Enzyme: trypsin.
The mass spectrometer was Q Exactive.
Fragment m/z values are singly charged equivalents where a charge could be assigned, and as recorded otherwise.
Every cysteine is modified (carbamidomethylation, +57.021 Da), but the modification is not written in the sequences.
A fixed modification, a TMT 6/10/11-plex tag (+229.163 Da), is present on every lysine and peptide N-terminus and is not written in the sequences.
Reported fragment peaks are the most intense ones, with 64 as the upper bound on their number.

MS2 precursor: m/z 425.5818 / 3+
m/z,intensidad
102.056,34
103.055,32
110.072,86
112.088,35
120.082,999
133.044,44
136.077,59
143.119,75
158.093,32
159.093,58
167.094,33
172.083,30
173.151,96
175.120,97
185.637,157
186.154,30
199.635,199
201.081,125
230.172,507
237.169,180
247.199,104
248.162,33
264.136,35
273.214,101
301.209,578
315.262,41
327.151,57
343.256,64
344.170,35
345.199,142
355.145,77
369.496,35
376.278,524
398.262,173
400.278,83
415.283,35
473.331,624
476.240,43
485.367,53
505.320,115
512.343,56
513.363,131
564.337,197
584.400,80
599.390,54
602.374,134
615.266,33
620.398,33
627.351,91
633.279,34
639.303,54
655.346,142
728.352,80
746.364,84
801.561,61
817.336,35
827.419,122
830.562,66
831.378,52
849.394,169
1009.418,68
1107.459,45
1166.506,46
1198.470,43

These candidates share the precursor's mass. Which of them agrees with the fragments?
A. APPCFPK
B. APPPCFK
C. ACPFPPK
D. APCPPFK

The answer is A. Count of matched b and y ions: 7 for A, 3 for B, 4 for C and 5 for D.

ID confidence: 0.98
Assigned peaks: 120.082 immonium F, 133.044 immonium C(cam), 230.172 whole tag, 237.169 y2++, 273.214 a1, 301.209 b1, 355.145 internal-PPC, 376.278 y1, 398.262 b2, 473.331 y2, 620.398 y3, 627.351 a4, 655.346 b4